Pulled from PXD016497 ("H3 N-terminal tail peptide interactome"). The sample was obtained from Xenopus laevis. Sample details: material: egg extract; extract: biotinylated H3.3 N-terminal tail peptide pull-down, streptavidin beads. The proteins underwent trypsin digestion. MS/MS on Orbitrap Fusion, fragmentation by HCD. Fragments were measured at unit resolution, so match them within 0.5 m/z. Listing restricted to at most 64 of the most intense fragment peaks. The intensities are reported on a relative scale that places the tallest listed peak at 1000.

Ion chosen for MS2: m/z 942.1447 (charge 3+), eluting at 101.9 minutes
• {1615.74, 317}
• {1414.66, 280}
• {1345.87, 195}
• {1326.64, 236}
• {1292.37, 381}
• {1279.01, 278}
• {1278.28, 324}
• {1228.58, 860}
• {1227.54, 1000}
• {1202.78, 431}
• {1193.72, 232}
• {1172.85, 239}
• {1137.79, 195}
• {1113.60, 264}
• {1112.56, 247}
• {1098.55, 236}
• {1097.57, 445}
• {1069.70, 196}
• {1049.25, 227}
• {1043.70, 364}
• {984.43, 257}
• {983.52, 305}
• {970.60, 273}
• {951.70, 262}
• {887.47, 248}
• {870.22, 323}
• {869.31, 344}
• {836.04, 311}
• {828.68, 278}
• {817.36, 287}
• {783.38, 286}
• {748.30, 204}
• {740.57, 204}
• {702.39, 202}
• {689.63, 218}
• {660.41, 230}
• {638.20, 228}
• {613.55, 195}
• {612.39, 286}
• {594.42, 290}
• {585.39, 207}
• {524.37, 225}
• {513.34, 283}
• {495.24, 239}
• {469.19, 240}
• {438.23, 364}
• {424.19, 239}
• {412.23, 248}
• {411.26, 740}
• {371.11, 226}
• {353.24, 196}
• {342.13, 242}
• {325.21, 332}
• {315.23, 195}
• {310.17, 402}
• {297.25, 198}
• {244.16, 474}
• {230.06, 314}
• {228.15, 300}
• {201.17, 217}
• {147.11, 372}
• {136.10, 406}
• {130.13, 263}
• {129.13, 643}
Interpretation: AASLGLVQFPILNSSVDENCQNITYK
Estimated probability: 0.99
Close rivals: n/a
Chemical formula: C124H198N32O41S; Intensity explained: 49%; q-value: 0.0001; Precursor neutral mass: 2823.412 Da
Assigned peaks:
147.11,y1
310.17,y2
411.26,y3
524.37,y4
638.20,y5
869.31,y7
983.52,y8
1112.56,y9
1227.54,y10
1326.64,y11
230.06,b3
513.34,b6
612.39,b7
740.57,b8
887.47,b9
1097.57,b11
129.13,y1-H2O
748.30,y6-H2O
325.21,b4-H2O
495.24,b6-H2O
594.42,b7-H2O
1193.72,b12-NH3
315.23,a4
136.10,imm(Y)
412.23,y3 isotope
1098.55,b11 isotope
1228.58,y10 isotope